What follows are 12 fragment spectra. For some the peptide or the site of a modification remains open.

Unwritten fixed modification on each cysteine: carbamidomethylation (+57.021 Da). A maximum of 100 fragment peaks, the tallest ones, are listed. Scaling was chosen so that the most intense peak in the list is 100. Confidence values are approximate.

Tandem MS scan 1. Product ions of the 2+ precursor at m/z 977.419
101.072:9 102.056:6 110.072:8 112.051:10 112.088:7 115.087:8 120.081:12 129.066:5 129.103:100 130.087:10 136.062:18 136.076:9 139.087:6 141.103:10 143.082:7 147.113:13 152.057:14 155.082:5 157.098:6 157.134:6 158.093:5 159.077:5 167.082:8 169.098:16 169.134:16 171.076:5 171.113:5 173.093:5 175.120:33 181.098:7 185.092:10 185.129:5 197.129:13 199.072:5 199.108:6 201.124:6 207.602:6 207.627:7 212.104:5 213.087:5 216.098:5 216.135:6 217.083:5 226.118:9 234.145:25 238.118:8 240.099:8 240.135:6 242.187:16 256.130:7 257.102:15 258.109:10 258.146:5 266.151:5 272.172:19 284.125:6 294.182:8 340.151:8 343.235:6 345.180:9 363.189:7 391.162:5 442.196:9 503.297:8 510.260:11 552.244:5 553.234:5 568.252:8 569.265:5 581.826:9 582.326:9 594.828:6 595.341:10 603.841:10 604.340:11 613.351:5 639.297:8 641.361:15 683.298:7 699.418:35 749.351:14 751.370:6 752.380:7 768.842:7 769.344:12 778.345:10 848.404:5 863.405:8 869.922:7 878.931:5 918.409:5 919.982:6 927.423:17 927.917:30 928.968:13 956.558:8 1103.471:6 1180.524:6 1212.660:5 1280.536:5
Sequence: LKTTMGDGDS(ph)DIEFESK isolated at M+1
Certainty: tentative, 60%
Other candidates: LKTT(ph)MGDGDSDIEFESK isolated at M+1, doubtful, 35%
The doubt is over which residue is modified.
Protein: Chromodomain-helicase-DNA-binding protein 4 (crf7-1, Q7S7G9)
Organism: Neurospora crassa
Peaks accounted for under the best match:
ion	m/z
E immonium	102.06
F immonium	120.08
y1-H2O	129.10
y1-NH3	130.09
y1	147.11
y2-H2O	216.14
y2	234.15
b2	242.19
b3	343.24
y3-H2O	345.18
y3	363.19
y4	510.26
b11-H3PO4++	552.24
y5	639.30
y6	752.38
prec-H3PO4++	927.92
b11-H3PO4	1103.47
y12-H3PO4	1280.54

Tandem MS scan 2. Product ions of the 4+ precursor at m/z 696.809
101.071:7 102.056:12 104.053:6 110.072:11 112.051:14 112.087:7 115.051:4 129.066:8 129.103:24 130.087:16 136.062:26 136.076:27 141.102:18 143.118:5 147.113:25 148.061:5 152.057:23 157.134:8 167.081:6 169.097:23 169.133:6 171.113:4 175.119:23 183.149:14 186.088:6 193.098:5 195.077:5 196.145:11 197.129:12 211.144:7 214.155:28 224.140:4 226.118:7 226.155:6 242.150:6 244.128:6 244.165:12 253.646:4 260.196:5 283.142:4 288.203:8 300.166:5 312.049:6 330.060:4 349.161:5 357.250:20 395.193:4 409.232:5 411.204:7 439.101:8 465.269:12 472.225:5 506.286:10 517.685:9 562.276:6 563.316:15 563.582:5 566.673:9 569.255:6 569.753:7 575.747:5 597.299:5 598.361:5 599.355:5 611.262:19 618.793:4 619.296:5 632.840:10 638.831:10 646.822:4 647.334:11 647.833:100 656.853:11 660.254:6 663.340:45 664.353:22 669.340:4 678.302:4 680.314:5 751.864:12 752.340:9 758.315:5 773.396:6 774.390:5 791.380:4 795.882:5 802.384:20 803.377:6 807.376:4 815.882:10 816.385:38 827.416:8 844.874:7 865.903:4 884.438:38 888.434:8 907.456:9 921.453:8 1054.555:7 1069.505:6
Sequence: RS(ph)RT(ph)PM(ox)TGQGAPAGGQGIGYTGPPHR isolated at M+1
Certainty: tentative, 40%
Other candidates: RSRT(ph)PM(ox)T(ph)GQGAPAGGQGIGYTGPPHR isolated at M+1, doubtful, 35%; RS(ph)RTPM(ox)T(ph)GQGAPAGGQGIGYTGPPHR isolated at M+1, doubtful, 15%
The doubt is over which residue is modified.
Protein: RNP domain-containing protein (NCU02404, V5ILJ4)
Organism: Neurospora crassa
Peaks accounted for under the best match:
ion	m/z
Q immonium	101.07
M immonium	104.05
H immonium	110.07
R-NH3 immonium	112.09
Y immonium	136.08
y1	175.12
int(AGG)	186.09
int(GAP)	226.12
y4++	253.65
int(PAGG)	283.14
y3	409.23
y4	506.29
b10-H3PO4++	575.75
b11-H3PO4++	611.26
y6-NH3	647.33
b11++	660.25
y6	664.35
b15-H3PO4++	752.34
y7	827.42
b17-H3PO4++	844.87
y8	884.44
y10	1054.56

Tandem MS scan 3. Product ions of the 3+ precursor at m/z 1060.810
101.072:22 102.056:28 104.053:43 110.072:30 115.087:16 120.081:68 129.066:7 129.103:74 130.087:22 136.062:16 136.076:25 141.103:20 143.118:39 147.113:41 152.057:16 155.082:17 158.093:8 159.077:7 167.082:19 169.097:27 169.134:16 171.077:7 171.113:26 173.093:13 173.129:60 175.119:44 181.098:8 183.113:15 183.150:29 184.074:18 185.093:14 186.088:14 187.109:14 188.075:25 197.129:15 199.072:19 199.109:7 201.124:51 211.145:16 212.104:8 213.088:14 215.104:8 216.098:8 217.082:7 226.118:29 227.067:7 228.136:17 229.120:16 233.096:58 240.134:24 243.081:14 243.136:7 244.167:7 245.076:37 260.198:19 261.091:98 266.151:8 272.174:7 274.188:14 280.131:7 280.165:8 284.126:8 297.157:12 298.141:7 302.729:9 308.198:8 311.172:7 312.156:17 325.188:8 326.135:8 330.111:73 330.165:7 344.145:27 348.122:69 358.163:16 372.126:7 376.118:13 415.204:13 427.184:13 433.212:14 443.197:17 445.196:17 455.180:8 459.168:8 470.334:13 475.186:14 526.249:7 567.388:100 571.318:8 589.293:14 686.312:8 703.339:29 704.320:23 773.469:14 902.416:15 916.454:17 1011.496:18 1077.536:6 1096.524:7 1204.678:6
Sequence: MESIEDVEMEDVDEVQSTIEHS(ph)PPIIK isolated at M+1
Certainty: leaning, 75%
Other candidates: MESIEDVEMEDVDEVQS(ph)TIEHSPPIIK isolated at M+1, doubtful, 10%
The doubt is over which residue is modified.
Protein: Endonuclease III homolog (NTH1, Q1K6M7)
Organism: Neurospora crassa
Peaks accounted for under the best match:
ion	m/z
Q immonium	101.07
E immonium	102.06
M immonium	104.05
H immonium	110.07
y1-H2O	129.10
y1-NH3	130.09
y1	147.11
a2	233.10
b2-H2O	243.08
y2	260.20
b2	261.09
int(PPI)	308.20
int(ESI-H2O)	312.16
int(EDV-H2O)	326.14
b3-H2O	330.11
int(ESI)	330.17
int(EDV)	344.15
b3	348.12
int(IED)	358.16
int(MED)	376.12
b4-H2O	443.20
int(SIED)	445.20
y4	470.33
int(DVEM)	475.19
y5	567.39
y7-H3PO4	773.47

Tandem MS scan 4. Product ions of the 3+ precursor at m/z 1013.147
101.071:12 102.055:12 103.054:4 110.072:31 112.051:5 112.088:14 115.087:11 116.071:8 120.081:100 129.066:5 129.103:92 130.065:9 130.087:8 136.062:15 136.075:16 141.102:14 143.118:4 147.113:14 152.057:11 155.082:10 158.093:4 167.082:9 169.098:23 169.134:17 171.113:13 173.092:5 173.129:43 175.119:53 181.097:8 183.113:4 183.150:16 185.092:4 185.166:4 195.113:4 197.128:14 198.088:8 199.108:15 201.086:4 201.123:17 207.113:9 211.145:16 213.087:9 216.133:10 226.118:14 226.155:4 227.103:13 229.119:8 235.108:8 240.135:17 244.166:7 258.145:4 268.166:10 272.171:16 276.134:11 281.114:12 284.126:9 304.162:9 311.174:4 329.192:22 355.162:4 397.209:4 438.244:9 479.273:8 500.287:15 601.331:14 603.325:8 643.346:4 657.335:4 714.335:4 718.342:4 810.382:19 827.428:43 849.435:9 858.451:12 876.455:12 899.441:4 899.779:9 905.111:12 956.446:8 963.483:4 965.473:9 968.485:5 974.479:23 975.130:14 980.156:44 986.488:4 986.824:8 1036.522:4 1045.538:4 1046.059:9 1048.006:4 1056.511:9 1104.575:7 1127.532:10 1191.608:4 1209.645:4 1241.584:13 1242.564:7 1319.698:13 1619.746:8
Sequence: GVS(ph)PRPIEGTGASKPSGHNNGEPETPVER isolated at M+1
Certainty: confident, 98%
Mods: phosphorylation on S3
Molecular formula: C123H199N40O48P
Backbone bonds with an ion: 10 of 28
Protein: Uncharacterized protein (NCU06349, Q7S9V7)
Organism: Neurospora crassa
Order not shown by the fragments: G1-S3, P4-K14, P15-S16, G17-H18, N20-E22, P23-E24, P26-V27
Peaks accounted for:
ion	m/z
E immonium	102.06
H immonium	110.07
R-NH3 immonium	112.09
a2	129.10
y1-NH3	158.09
y1	175.12
b3-H3PO4	226.12
int(GEP)	284.13
y2	304.16
int(PIEG)	397.21
b9-H3PO4++	438.24
b5-H3PO4	479.27
y4	500.29
y5	601.33
y13++	718.34
y15++	810.38
y7	827.43
b18-H3PO4++	849.44
y26+++	905.11
b20-H3PO4++	963.48
prec-H3PO4+++	980.16
b22-H3PO4++	1056.51
b12-H3PO4	1104.58
y10	1127.53
b13-H3PO4	1191.61
y11	1241.58
b14-H3PO4	1319.70
y15	1619.75

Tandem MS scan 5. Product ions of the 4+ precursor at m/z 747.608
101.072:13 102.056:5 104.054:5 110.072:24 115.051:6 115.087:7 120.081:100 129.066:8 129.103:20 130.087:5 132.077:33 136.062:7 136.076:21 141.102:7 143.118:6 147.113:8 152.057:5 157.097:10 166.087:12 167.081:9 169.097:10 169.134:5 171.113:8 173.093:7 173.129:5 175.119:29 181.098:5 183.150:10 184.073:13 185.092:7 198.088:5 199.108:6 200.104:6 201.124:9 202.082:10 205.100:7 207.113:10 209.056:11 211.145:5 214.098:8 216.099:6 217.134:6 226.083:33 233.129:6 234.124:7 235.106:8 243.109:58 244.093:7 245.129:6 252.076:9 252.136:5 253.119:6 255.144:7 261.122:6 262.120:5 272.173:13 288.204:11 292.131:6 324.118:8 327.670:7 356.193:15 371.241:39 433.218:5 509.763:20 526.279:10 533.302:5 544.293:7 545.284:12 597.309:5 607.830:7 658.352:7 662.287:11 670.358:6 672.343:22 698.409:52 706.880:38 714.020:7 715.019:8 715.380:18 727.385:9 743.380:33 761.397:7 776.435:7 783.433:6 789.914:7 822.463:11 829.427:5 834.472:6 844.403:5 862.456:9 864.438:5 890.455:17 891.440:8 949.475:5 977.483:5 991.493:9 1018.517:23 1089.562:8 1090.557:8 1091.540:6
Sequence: RVNSSQAFSNSNTT(ph)PTSSTRPSLDVPR isolated at M+1
Certainty: tentative, 50%
Other candidates: RVNSSQAFSNS(ph)NTTPTSSTRPSLDVPR isolated at M+1, doubtful, 30%; RVNSSQAFSNSNT(ph)TPTSSTRPSLDVPR isolated at M+1, doubtful, 15%
The doubt is over which residue is modified.
Protein: Vacuolar protein sorting-associated protein 51 homolog (NCU06084, Q7S488)
Organism: Neurospora crassa
Peaks accounted for under the best match:
ion	m/z
Q immonium	101.07
b2-NH3++	120.08
y1	175.12
y2-NH3	255.14
y2	272.17
b6-H2O++	327.67
y3	371.24
b5-H2O	526.28
b5	544.29
y11++	607.83
y12++	658.35
b6	672.34
y13++	706.88
b7	743.38
y7	783.43
a8	862.46
b8	890.46
b9	977.48
b10	1091.54

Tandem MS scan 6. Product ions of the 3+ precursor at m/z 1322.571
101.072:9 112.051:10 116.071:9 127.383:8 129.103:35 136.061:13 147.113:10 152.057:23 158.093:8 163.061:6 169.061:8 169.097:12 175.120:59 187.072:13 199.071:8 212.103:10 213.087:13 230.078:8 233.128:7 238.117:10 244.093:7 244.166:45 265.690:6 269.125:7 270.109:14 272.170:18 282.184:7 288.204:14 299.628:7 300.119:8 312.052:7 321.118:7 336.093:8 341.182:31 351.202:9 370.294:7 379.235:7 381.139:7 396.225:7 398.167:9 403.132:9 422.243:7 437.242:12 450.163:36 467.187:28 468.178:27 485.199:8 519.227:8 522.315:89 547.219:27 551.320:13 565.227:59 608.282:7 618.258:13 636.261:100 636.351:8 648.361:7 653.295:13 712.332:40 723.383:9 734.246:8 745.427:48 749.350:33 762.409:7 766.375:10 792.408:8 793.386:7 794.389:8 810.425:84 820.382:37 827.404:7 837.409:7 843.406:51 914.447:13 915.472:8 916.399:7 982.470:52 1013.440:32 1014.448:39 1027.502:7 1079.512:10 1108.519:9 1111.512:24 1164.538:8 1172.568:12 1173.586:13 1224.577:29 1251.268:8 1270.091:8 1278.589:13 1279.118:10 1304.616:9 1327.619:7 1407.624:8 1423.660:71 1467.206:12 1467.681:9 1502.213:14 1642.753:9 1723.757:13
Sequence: QGTES(ph)PALATSSTPDKPAS(ph)LAAGNEPSQEGDSSNPHIR isolated at M+1
Certainty: leaning, 80%
Peaks accounted for:
ion	m/z
a1	101.07
a2	158.09
b2-NH3	169.06
y1	175.12
b3-H2O	269.13
b3-NH3	270.11
int(PAL)	282.18
y2	288.20
int(S(ph)PA)	336.09
int(PDK)	341.18
b4-H2O	398.17
b5-H3PO4	485.20
y4	522.32
y5	636.35
b7-H3PO4	653.30
y13++	712.33
y6	723.38
b7-NH3	734.25
b8-H3PO4	766.38
y7-H2O	792.41
y7-NH3	793.39
y7-NH3 M+1	794.39
y7	810.43
b9-H3PO4	837.41
y9	982.47
y22-H3PO4++	1108.52
y10	1111.51
y23-H3PO4++	1172.57
y25-H3PO4++	1278.59
y25++	1327.62
y13	1423.66
y30-H3PO4++	1502.21
y16	1723.76

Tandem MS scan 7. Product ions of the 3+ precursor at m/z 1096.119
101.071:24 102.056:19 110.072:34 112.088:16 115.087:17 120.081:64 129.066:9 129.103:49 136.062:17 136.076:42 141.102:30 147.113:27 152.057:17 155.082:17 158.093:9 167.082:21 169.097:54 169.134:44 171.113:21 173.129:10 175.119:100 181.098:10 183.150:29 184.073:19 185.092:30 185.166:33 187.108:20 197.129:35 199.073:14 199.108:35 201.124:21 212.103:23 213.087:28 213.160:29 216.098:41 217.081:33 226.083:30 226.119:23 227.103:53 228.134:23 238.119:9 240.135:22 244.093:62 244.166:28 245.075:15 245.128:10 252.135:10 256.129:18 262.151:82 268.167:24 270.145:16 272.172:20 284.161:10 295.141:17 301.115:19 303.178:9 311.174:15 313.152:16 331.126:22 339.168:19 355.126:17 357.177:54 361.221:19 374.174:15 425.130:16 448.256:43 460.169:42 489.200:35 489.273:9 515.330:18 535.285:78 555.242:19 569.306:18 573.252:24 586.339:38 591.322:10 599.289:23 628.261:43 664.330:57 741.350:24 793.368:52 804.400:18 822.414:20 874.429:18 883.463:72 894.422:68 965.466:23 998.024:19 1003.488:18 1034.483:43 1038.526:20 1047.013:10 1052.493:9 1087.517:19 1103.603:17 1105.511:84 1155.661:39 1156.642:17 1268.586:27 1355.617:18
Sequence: SENELMSVLNGADEDNNSYAS(ph)ATEESSVSR isolated at M+1
Certainty: confident, 99%
Mods: phosphorylation on S21
Molecular formula: C127H202N37O61PS
Backbone bonds with an ion: 14 of 29
Protein: Dim2-associated protein 1 (dap-1, V5IMT0)
Organism: Neurospora crassa
Order not shown by the fragments: S1-E2, M6-L9, N10-S21
Peaks accounted for:
ion	m/z
E immonium	102.06
R-NH3 immonium	112.09
Y immonium	136.08
y1-NH3	158.09
y1	175.12
b2-H2O	199.07
b2	217.08
int(GAD)	244.09
y2-NH3	245.13
y2	262.15
b3	331.13
int(NEL-H2O)	339.17
int(NEL)	357.18
y3	361.22
int(ELM)	374.17
y4	448.26
b4	460.17
y5	535.29
b5-H2O	555.24
b5	573.25
y6	664.33
y7	793.37
y8	894.42
y9	965.47
b9	1003.49
y10-H3PO4	1034.48
y11-H3PO4	1105.51
y12-H3PO4	1268.59
y13-H3PO4	1355.62

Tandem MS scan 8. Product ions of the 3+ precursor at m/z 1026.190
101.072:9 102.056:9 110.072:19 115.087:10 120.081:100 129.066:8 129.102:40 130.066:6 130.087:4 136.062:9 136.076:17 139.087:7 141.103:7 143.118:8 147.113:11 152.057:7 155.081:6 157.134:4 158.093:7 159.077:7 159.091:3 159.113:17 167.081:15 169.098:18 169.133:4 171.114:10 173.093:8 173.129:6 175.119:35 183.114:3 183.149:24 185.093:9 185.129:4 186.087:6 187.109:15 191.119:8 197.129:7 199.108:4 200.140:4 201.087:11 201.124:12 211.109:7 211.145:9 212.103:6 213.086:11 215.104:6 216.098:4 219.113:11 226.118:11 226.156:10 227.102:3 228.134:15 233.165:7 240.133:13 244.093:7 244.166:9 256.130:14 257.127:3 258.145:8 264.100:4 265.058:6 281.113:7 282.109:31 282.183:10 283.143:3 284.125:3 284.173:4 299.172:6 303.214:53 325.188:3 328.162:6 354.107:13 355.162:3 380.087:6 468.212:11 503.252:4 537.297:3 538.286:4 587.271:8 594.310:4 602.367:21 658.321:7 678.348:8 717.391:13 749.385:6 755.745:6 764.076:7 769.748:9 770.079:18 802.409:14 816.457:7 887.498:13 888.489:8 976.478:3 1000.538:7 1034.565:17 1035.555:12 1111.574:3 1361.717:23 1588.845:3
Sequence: SVS(ph)PDPIAANASLALNIGGNVFAVDALDKR isolated at M+1
Certainty: tentative, 60%
Other candidates: S(ph)VSPDPIAANASLALNIGGNVFAVDALDKR isolated at M+1, doubtful, 25%
The doubt is over which residue is modified.
Protein: SH3 domain-containing protein (NCU10905, A7UWG5)
Organism: Neurospora crassa
Peaks accounted for under the best match:
ion	m/z
F immonium	120.08
y1-NH3	158.09
a2	159.11
b2-H2O	169.10
y1	175.12
b2	187.11
int(IGG)	228.13
b3-H3PO4	256.13
int(AAN)	257.13
int(PIA)	282.18
int(ALN)	299.17
y2	303.21
int(AANA)	328.16
b3	354.11
int(S(ph)PD)	380.09
b5-H3PO4	468.21
y5	602.37
b7-H3PO4	678.35
y6	717.39
b8-H3PO4	749.39
y7	816.46
y8	887.50
y9	1034.57
y13	1361.72
y15	1588.85

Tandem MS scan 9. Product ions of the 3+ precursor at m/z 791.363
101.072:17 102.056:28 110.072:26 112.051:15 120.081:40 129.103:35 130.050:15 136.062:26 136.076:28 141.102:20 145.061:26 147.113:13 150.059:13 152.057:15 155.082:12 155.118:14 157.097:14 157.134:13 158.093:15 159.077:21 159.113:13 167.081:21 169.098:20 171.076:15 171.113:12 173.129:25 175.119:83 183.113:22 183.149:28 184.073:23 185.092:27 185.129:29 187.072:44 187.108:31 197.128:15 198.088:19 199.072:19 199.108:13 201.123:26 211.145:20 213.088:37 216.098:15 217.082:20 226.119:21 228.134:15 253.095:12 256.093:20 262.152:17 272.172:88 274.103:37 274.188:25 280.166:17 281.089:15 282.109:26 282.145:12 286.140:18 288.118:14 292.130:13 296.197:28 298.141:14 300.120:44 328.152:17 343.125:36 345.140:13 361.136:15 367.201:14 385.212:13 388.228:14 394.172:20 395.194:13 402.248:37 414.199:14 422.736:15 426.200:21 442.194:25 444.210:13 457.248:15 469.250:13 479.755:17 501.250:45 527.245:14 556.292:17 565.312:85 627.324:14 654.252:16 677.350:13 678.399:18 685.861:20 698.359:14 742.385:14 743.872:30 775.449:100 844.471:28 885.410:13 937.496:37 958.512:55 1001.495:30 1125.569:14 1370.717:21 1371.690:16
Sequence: SGESVGTGEVPDSLNS(ph)PIYQVR isolated at M+1
Certainty: confident, 99%
Mods: phosphorylation on S16
Molecular formula: C97H156N27O40P
Backbone bonds with an ion: 9 of 21
Protein: ZIP metal ion transporter (NCU00029, Q7RY76)
Organism: Neurospora crassa
Order not shown by the fragments: S1-G2, V5-S16
Peaks accounted for:
ion	m/z
Q immonium	101.07
E immonium	102.06
Y immonium	136.08
b2	145.06
y1-NH3	158.09
y1	175.12
int(GTG-H2O)	198.09
int(GTG)	216.10
b3-H2O	256.09
b3	274.10
y2	274.19
int(PDS-H2O)	282.11
int(GEV)	286.14
int(TGE)	288.12
int(PDS)	300.12
b4-H2O	343.13
int(GTGE)	345.14
b4	361.14
y6++	388.23
y3	402.25
y7-H3PO4++	422.74
b5-H2O	442.19
y8-H3PO4++	479.76
int(PDSLN)	527.25
y4	565.31
y5	678.40
y12-H3PO4++	685.86
y6	775.45
y7-H3PO4	844.47
y8-H3PO4	958.51
y12-H3PO4	1370.72

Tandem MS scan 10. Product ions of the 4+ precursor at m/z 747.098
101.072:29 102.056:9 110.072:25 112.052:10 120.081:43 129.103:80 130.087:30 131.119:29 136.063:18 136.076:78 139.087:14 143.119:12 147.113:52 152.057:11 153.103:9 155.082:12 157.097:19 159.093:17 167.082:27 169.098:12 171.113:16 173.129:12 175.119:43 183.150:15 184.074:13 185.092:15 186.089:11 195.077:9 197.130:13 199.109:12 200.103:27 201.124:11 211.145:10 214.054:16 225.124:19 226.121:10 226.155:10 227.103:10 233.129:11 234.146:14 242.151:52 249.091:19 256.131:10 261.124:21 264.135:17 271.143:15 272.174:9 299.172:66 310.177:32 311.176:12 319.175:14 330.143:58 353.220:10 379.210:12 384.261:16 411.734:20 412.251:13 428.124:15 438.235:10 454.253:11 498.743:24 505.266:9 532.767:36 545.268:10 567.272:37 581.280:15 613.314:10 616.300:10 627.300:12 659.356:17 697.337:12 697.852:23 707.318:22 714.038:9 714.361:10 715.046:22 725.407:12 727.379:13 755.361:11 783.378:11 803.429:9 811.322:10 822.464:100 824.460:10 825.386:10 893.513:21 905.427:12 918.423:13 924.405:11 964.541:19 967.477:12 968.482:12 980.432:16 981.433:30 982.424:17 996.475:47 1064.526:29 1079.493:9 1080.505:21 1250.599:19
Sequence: TM(ox)MDGGSLPS(ph)PTYTATIAQAAPSAIAAHR isolated at M+2
Certainty: doubtful, 20%
Other candidates: TM(ox)MDGGSLPSPTY(ph)TATIAQAAPSAIAAHR isolated at M+2, doubtful, 20%; TM(ox)MDGGS(ph)LPSPTYTATIAQAAPSAIAAHR isolated at M+2, doubtful, 10%
The doubt is over which residue is modified.
Peaks accounted for under the best match:
ion	m/z
Q immonium	101.07
H immonium	110.07
Y immonium	136.08
y1	175.12
b2-CH4SO	185.09
b2	249.09
y6-NH3++	311.18
y8++	411.73
y4	454.25
y7	725.41
y8	822.46
y10	964.54

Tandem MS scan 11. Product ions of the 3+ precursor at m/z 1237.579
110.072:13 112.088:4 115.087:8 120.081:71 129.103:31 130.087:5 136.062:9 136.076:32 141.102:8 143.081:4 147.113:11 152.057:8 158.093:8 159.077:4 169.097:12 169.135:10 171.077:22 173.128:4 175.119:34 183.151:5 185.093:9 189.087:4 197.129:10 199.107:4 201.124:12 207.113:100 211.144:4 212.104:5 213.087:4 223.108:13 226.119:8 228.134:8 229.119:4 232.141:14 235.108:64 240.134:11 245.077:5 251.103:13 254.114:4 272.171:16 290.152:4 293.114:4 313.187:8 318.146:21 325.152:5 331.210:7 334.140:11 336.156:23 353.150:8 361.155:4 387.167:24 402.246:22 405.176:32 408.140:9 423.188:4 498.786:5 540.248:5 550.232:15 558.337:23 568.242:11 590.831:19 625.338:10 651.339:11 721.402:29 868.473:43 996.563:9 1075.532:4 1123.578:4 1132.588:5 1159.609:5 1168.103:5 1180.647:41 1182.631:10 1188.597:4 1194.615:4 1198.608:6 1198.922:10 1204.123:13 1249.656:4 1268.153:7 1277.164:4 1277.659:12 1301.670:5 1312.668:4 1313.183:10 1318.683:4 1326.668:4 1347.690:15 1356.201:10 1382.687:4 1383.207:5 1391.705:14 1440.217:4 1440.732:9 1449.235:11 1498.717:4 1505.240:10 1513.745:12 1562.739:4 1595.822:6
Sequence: SFTSYEDASAFAAGRPVASATSTSS(ph)PSKFYGVAVGR isolated at M+1
Certainty: fairly confident, 95%
Mods: phosphorylation on S25
Molecular formula: C160H242N43O57P
Backbone bonds with an ion: 13 of 35
Protein: ribonuclease H (NCU05750, Q7S4S2)
Organism: Neurospora crassa
Order not shown by the fragments: S1-F2, E6-S25, P26-S27, G31-V32
Peaks accounted for:
ion	m/z
R-NH3 immonium	112.09
int(AA-CO)	115.09
F immonium	120.08
Y immonium	136.08
int(AA)	143.08
y1-NH3	158.09
int(AS)	159.08
int(PV-CO)	169.14
int(TS-H2O)	171.08
y1	175.12
int(PS)	185.09
int(TS)	189.09
int(PV)	197.13
a2	207.11
int(SY-CO)	223.11
int(GVA)	228.13
y2	232.14
b2	235.11
int(ED)	245.08
int(SY)	251.10
int(AFA)	290.15
int(YE)	293.11
int(PSK)	313.19
b3-H2O	318.15
y3	331.21
b3	336.16
y4	402.25
b4-H2O	405.18
int(YED)	408.14
b4	423.19
y9++	498.79
y6	558.34
b5-H2O	568.24
y11++	590.83
y12-H3PO4++	625.34
y7	721.40
y8	868.47
y9	996.56
y23-H3PO4++	1132.59
y24-H3PO4++	1168.10
y11	1180.65
y26-H3PO4++	1277.16
y26-H3PO4++ M+1	1277.66
y28-H3PO4++	1356.20
y30-H3PO4++	1449.24
y31-H3PO4++	1513.75
y31++	1562.74

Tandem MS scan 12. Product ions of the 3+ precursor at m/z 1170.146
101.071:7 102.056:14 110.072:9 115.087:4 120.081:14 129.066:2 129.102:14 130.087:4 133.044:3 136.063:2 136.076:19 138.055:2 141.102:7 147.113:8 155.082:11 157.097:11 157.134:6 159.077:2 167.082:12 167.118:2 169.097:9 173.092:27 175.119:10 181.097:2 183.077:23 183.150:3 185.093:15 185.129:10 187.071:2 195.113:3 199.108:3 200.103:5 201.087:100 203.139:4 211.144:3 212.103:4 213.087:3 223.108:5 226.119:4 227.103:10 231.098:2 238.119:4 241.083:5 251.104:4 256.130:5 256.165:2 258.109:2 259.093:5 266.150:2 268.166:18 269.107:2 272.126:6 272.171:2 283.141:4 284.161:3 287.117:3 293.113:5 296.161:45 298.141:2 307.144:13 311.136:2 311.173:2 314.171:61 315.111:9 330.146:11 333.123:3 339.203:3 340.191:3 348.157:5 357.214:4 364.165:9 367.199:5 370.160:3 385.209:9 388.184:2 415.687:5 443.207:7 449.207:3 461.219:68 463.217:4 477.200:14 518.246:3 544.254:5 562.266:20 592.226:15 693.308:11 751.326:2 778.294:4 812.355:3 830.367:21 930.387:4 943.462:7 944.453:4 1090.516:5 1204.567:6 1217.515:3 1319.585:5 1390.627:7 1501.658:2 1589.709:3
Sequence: EALAPSYEDGES(ph)TTEEEAQADNFIHMTPGCK isolated at M+1
Certainty: doubtful, 35%
Other candidates: EALAPSYEDGESTT(ph)EEEAQADNFIHMTPGCK isolated at M+1, doubtful, 25%; EALAPSYEDGEST(ph)TEEEAQADNFIHMTPGCK isolated at M+1, doubtful, 20%; EALAPS(ph)YEDGESTTEEEAQADNFIHMTPGCK isolated at M+1, doubtful, 10%
The doubt is over which residue is modified.
Protein: Orotidine 5'-phosphate decarboxylase (pyr-4, P05035)
Organism: Neurospora crassa
Peaks accounted for under the best match:
ion	m/z
Q immonium	101.07
a1	102.06
H immonium	110.07
F immonium	120.08
y1-H2O	129.10
y1-NH3	130.09
C(cam) immonium	133.04
Y immonium	136.08
int(AP-CO)	141.10
y1	147.11
int(PG)	155.08
int(PS-CO)	157.10
int(AL-CO)	157.13
int(GE-CO)	159.08
int(PS-H2O)	167.08
int(AP)	169.10
a2	173.09
int(TP-H2O)	181.10
b2-H2O	183.08
int(PS)	185.09
int(AL)	185.13
int(GE)	187.07
int(TP)	199.11
int(AQ)	200.10
b2	201.09
int(TE-H2O)	213.09
int(SY-CO)	223.11
int(TE)	231.10
int(APS-H2O)	238.12
int(EE-H2O)	241.08
int(SY)	251.10
int(APS)	256.13
int(ALA)	256.17
int(EE)	259.09
int(HM)	269.11
int(YE)	293.11
b3-H2O	296.16
y2	307.14
b3	314.17
int(PGC)	315.11
int(MTP)	330.15
int(PSY)	348.16
a4	357.21
y3	364.17
b4-H2O	367.20
b4	385.21
y7++	415.69
y4-H2O	443.21
y4	461.22
int(PSYE)	477.20
y5-H2O	544.25
y5	562.27
int(PSYED)	592.23
y6	693.31
y13-NH3++	751.33
y7-H2O	812.36
y7	830.37
y9	1090.52
y10	1204.57
y22-H3PO4++	1217.52
y11	1319.59
y12	1390.63
y13-NH3	1501.66
y14	1589.71

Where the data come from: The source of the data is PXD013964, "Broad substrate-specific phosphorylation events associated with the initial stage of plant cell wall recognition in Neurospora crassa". The biological source of the sample is Neurospora crassa. The digesting enzyme was trypsin. Recorded on Q Exactive.